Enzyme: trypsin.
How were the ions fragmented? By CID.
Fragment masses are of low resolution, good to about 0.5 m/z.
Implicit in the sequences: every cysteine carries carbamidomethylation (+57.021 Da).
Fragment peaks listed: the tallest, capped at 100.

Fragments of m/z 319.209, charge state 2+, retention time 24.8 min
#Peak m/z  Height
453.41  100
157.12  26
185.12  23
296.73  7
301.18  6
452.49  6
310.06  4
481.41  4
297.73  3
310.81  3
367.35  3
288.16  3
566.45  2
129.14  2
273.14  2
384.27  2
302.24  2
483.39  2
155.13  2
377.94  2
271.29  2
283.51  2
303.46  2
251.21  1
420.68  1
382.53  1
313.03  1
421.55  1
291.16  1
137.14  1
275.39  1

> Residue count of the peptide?
It has 7 residues.

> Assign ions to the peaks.
a2 (157.12), b2 (185.12), a5 (384.27), y5 (453.41), y6 (566.45)

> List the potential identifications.
1. AILGGAK(+8.01) 95%

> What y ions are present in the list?
y5 and y6.

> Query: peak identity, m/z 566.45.
mz=566.45; ion=y6; description=the last 6 residues (ILGGAK), charge 1+